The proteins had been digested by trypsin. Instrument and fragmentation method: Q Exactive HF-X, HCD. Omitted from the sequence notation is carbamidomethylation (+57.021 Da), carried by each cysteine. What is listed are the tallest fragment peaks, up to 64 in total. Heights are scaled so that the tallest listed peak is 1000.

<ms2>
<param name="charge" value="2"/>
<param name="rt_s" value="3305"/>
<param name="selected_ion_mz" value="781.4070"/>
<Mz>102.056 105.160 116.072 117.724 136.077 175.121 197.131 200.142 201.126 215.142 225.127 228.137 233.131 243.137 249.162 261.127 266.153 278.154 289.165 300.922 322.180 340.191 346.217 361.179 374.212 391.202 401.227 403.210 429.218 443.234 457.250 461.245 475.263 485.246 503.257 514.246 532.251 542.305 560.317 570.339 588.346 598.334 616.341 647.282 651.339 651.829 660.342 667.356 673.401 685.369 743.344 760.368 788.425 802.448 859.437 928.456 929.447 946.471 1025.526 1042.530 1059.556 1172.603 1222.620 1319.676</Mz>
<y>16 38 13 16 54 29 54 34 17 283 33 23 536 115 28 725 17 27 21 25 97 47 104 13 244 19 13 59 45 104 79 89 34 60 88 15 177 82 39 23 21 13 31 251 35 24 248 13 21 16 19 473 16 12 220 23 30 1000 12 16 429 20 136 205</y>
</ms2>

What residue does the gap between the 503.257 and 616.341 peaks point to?
The gap comes to 113.084. The residue that fits is leucine or isoleucine (L/I), residue mass 113.084.

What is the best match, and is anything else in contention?
ELPYISVLDENNR
Confidence: 99%

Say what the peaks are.
102.06 a1, 136.08 Y immonium, 175.12 y1, 201.13 int IS, 215.14 a2, 225.13 b2-H2O, 233.13 int PY-CO, 243.14 b2, 261.13 int PY, 289.17 y2, 322.18 b3-H2O, 340.19 b3, 374.21 int LPY, 403.21 y3, 461.25 int PYIS, 475.26 a4, 485.25 b4-H2O, 503.26 b4, 514.25 y4-H2O, 532.25 y4, 560.32 int PYISV, 588.35 a5, 598.33 b5-H2O, 616.34 b5, 647.28 y5, 651.34 y11-H2O^2, 651.83 y11-NH3^2, 660.34 y11^2, 673.40 int PYISVL, 685.37 b6-H2O, 743.34 y6-NH3, 760.37 y6, 802.45 b7, 859.44 y7, 928.46 y8-H2O, 929.45 y8-NH3, 946.47 y8, 1042.53 y9-NH3, 1059.56 y9, 1222.62 y10, 1319.68 y11

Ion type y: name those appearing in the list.
y1, y2, y3, y4, y5, y6, y7, y8, y9, y10 and y11.

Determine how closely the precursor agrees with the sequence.
Theoretical m/z 781.3965; mass error +13.5 ppm.

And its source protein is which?
Cyclic di-AMP binding protein CbpA (cbpA, A0AAW9JZP9, Carnobacterium maltaromaticum), residues 96 to 108.